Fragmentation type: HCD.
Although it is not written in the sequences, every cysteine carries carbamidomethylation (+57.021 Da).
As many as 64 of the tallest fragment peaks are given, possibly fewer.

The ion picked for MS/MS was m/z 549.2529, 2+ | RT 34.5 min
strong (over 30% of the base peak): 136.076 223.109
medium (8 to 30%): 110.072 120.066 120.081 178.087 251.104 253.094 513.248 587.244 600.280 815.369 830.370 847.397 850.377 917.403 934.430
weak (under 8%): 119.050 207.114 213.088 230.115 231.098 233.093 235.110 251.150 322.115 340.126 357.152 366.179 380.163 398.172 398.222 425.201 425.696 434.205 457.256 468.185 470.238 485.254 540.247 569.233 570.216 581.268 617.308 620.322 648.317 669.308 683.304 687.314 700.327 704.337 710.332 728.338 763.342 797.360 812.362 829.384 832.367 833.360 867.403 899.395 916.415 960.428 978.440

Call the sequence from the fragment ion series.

Precursor m/z 549.2529, charge 2+, neutral mass 1096.491 Da.

y ions, from the C-terminus, starting at water plus a proton (19.018):
y1 120.066: +101.048 = T
y? 587.244: +467.178 = a stretch that the mass alone does not identify
y? 700.327: +113.083 = L/I
y? 847.397: +147.070 = F
y? 934.430: +87.033 = S
MH+ exceeds the last y ion by 163.07, corresponding to Y

b series, N-terminal residue first, counted from a proton (1.007):
b2 251.104: +250.097 = a gap (could be S + Y, in either order)
b3 398.172: +147.068 = F
b5 648.317: +250.145 = a gap (could be H + L/I, in either order)
b6 763.342: +115.025 = D
b7 850.377: +87.035 = S
b8 978.440: +128.063 = Q
The whole peptide (MH+ - H2O) lies 101.05 above the last b ion, matching T

Given the precursor mass, the b ion at 648.317 and the y ion at 587.244 break bonds that are 137.06 apart: H

The matched peptide reads YSFLHDSQT and has a calculated mass of 1096.483 Da. The mass differences alone cannot distinguish L from I.

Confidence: firm
Peak assignments: 110.072 [imm(H)], 120.066 [y1], 120.081 [imm(F)], 136.076 [imm(Y)], 207.114 [SF-CO internal], 223.109 [a2], 230.115 [y2-H2O], 231.098 [y2-NH3], 233.093 [b2-H2O], 235.110 [SF internal], 251.104 [b2], 251.150 [LH internal], 253.094 [HD internal], 322.115 [HDS-H2O internal], 340.126 [HDS internal], 366.179 [LHD internal], 380.163 [b3-H2O], 398.172 [b3], 398.222 [FLH internal], 425.696 [b7^2], 468.185 [HDSQ internal], 485.254 [SFLH internal], 513.248 [FLHD internal], 540.247 [prec-H2O^2], 569.233 [y5-H2O], 570.216 [y5-NH3], 587.244 [y5], 620.322 [a5], 648.317 [b5], 683.304 [y6-NH3], 700.327 [y6], 763.342 [b6], 829.384 [y7-H2O], 830.370 [y7-NH3], 832.367 [b7-H2O], 847.397 [y7], 850.377 [b7], 916.415 [y8-H2O], 917.403 [y8-NH3], 934.430 [y8], 960.428 [b8-H2O], 978.440 [b8]